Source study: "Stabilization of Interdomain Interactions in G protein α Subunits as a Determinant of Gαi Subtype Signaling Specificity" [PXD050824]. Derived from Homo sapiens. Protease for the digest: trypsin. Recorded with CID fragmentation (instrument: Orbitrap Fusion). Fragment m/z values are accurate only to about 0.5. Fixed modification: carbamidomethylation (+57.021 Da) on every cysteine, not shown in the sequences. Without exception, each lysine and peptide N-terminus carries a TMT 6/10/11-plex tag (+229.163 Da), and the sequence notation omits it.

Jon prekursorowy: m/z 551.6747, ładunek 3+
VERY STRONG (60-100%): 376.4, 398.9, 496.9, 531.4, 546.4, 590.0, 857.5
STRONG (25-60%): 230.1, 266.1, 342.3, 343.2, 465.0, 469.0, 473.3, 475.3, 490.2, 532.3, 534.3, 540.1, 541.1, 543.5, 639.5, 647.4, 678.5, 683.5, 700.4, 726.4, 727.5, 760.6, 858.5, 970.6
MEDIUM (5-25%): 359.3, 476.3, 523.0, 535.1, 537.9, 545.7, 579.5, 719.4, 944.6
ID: IAQLSDIHAVK
Match confidence: 99%
Alternatives: none close
Calculated mass: 1652.0027 Da; Precursor error: -0.3 ppm; Share of listed intensity explained: 39%; Bond coverage: 5 of 10; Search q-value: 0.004; Protein match: Low-density lipoprotein receptor-related protein 6 (LRP6, O75581); Position in protein: 1185-1195; Species: Homo sapiens; Precursor neutral mass: 1652.002 Da
Assigned peaks: 342.3 = y4^2, 359.3 = y1-NH3, 376.4 = y1, 398.9 = y5^2, 475.3 = y2, 546.4 = y3, 590.0 = b9^2, 639.5 = b10^2, 683.5 = y4, 857.5 = b6, 858.5 = b6+i, 970.6 = b7